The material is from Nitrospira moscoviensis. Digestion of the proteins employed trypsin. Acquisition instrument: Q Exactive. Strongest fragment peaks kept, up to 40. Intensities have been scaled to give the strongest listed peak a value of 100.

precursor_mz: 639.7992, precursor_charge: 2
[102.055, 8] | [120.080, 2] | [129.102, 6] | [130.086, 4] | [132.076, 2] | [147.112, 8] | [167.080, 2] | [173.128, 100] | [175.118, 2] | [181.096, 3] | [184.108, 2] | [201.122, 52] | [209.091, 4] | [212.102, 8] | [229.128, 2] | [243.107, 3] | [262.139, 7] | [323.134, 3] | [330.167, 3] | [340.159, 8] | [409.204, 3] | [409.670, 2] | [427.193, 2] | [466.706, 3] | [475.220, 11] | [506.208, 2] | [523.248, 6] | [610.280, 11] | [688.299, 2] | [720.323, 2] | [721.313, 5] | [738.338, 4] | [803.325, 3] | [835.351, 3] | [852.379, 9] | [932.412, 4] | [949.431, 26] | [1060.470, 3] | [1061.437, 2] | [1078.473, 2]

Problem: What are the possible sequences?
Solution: SLEPNQSNFDK - 99%

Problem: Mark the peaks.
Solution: a2 at 173.13, b2 at 201.12, y8 at 949.43, y5 at 610.28, y8++ at 475.22, y7 at 852.38, PNQ internal at 340.16, PN internal at 212.10, imm. E at 102.06, y1 at 147.11, y2 at 262.14, y1-H2O at 129.10, y4 at 523.25, y6-NH3 at 721.31, y6 at 738.34, y1-NH3 at 130.09, y8-NH3 at 932.41, NQ internal at 243.11, b3 at 330.17, y9-H2O at 1060.47, y7-NH3 at 835.35, y3 at 409.20, y8-NH3++ at 466.71, y9 at 1078.47, y6-H2O at 720.32, PNQSNF internal at 688.30, PN-CO internal at 184.11, imm. F at 120.08, PNQS internal at 427.19

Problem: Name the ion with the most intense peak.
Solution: That's a2 at m/z 173.128, in other words the first 2 residues (SL), charge 1+, minus CO.

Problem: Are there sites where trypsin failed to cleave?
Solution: No missed cleavages.